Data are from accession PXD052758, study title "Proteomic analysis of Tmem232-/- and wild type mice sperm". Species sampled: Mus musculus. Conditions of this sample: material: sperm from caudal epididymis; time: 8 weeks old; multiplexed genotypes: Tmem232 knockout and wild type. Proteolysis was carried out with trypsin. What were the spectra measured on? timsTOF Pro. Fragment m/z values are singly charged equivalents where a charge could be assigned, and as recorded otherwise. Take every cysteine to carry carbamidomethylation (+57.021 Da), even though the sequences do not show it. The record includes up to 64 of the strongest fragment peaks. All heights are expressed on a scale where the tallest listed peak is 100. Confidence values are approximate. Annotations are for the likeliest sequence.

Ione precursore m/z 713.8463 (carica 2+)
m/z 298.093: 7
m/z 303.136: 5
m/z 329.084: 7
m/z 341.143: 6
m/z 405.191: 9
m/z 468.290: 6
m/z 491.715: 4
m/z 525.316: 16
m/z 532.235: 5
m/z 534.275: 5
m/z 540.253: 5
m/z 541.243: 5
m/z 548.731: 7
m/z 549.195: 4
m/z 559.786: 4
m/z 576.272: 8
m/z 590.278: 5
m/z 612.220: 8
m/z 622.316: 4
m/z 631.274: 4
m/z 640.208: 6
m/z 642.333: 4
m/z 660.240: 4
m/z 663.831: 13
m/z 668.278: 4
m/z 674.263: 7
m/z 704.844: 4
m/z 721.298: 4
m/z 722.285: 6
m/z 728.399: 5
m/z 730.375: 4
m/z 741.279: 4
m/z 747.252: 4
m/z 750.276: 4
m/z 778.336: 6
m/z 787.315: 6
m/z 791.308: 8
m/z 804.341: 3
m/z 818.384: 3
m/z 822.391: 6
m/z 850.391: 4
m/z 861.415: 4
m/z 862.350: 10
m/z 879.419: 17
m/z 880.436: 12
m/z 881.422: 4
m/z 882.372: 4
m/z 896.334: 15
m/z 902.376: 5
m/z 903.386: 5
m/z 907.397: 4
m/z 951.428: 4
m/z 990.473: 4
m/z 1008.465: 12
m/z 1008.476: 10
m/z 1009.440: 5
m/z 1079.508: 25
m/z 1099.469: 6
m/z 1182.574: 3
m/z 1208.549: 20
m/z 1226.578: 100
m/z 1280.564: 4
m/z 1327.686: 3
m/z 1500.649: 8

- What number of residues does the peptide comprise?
  Length: 13 residues.

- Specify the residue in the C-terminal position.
  Lysine, written K.

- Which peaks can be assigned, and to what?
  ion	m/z
y4	468.29
y5 +G	525.32
y7 +CH	822.39
y8 +G	879.42
y9 +E	1008.47
y10 +A	1079.51
y10++	540.25
y11 +F	1226.58
b8	902.38
b10++ +GH	548.73
b12 +LA	1280.56
y9-H2O	990.47
y11-H2O	1208.55
parent-H2O++	704.84
int CH	298.09
b8 isotope	903.39

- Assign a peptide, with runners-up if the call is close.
  1) TVFAEGCHGHLAK | 99%